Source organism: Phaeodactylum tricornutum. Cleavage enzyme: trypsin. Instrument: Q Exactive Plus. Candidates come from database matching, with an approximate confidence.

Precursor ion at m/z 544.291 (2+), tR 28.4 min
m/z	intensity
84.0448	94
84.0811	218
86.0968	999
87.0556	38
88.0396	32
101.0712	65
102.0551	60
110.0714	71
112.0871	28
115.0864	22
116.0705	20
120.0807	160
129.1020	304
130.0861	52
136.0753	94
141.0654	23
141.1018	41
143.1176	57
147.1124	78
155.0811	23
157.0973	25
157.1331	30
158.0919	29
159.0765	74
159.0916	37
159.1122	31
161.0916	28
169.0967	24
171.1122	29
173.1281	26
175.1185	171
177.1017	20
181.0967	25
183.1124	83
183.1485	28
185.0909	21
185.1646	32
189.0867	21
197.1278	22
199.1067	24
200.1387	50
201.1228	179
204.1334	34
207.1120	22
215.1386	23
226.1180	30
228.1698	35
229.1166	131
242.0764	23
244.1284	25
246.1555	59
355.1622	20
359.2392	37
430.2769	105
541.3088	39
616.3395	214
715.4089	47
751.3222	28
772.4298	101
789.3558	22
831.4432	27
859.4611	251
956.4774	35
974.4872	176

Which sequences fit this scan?
IDSGVE(+57.02)AIAR
ID confidence: fairly high

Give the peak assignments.
Imm-L/I 86.0968 | internal GV-CO 129.1020 | y8+ 859.4611 | y5+ 616.3395 | a2+ 201.1228 | y9+ 974.4872 | y1+ 175.1185 | b2+ 229.1166 | y4+ 430.2769 | y7+ 772.4298 | y2+ 246.1555 | y6+ 715.4089 | y3+ 359.2392 | y9-H2O+ 956.4774 | Imm-D 88.0396 | internal SGV-H2O 226.1180 | y1-NH3+ 158.0919 | Imm-R-NH3 112.0871 | internal SGV 244.1284 | internal GV 157.0973 | b4-H2O+ 355.1622

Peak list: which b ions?
b2.

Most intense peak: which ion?
At m/z 86.0968 the ion is Imm-L/I, which denotes the immonium ion of leucine or isoleucine.